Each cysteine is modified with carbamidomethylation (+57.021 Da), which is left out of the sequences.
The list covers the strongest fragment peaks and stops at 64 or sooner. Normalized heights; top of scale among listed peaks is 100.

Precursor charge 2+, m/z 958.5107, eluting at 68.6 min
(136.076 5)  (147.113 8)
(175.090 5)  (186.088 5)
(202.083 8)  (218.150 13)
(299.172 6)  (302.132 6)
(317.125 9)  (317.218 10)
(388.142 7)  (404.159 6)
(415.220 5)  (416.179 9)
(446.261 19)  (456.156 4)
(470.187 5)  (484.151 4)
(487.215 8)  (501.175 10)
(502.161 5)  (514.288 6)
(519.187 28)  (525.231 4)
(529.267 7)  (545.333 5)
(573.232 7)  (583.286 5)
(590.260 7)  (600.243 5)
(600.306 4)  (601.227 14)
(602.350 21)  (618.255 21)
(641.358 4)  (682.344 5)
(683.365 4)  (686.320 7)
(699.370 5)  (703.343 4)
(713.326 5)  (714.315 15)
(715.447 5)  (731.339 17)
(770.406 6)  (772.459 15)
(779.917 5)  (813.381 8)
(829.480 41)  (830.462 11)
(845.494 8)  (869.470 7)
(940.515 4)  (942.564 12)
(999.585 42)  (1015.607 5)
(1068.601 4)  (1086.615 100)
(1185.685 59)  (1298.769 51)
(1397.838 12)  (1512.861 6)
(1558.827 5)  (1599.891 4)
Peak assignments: {"y1 +K": 147.113, "y2 +A": 218.150, "y3 +V": 317.218, "y4 +E": 446.261, "y5 +V": 545.333, "y6 +G": 602.350, "y8 +GL": 772.459, "y9 +G": 829.480, "y10 +L": 942.564, "y11 +G": 999.585, "y12 +S": 1086.615, "y13 +V": 1185.685, "y14 +L": 1298.769, "y15 +V": 1397.838, "y16 +D": 1512.861, "y17 +S": 1599.891, "b3 +MAN": 317.125, "b4 +S": 404.159, "b5 +D": 519.187, "b6 +V": 618.255, "b7 +L": 731.339, "y12-H2O": 1068.601, "b5-H2O": 501.175, "b5-NH3": 502.161, "b6-H2O": 600.243, "b6-NH3": 601.227, "b7-H2O": 713.326, "b7-NH3": 714.315, "b8-NH3": 813.381, "a2": 175.090, "a6": 590.260, "a7": 703.343, "AN internal": 186.088, "NS internal": 202.083, "SDVL internal": 415.220, "NSDV internal": 416.179}
Top candidate: MANSDVLVSGLGGLGVEVAK, probability 99%
Mods: none
Precursor mass error: -0.8 ppm
Backbone bonds with an ion: 16 of 19
Source protein: E1 ubiquitin-activating enzyme (PSYICH_LOCUS677, A0A9P0CED6)
Protein positions: 63-82
Organism: Psylliodes chrysocephalus
Observed mass: 1915.007 Da
Residues whose order the peaks leave open: M1-N3, G13-L14

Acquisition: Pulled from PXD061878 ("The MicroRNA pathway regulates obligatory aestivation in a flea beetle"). The sample was obtained from Psylliodes chrysocephalus. Sample conditions: material: whole body, adult females (pool of 4). Digestion was done with trypsin. Spectra were acquired by HCD fragmentation; the instrument was Q Exactive.